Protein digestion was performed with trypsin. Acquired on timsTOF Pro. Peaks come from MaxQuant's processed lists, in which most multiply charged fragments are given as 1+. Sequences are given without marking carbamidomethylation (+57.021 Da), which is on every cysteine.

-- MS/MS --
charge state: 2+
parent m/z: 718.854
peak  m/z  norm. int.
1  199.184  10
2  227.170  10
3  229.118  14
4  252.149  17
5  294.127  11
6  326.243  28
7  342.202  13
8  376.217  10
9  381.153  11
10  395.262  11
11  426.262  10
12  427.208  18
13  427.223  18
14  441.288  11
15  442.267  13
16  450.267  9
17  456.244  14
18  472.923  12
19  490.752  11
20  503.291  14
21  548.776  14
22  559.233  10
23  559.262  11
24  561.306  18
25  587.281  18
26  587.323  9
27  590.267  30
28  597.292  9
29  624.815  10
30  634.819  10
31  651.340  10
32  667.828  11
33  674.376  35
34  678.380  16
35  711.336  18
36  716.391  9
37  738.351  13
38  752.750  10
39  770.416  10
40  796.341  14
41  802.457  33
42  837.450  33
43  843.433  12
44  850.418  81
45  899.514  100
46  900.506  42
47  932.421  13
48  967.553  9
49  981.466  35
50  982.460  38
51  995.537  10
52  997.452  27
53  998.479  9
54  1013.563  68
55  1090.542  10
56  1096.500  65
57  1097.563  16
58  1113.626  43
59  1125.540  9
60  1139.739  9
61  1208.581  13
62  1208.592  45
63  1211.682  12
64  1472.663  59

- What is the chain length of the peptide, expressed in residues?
  Its length is 11 residues.

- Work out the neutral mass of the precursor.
  That works out to 1435.693 Da: (m/z − 1.00728) × 2.

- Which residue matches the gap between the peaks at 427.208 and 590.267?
  They sit 163.059 apart, and that matches tyrosine (Y) (residue mass 163.063).

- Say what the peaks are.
  y6 (850.418), y9 (1208.592), y7 (981.466), y4 (590.267), b5 (587.281), y3 (427.208), b2 (229.118), b4 (456.244), b3 (342.202)

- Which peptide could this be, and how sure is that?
  DIINMLFYHDR, confident, 99%

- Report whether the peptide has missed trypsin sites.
  Zero.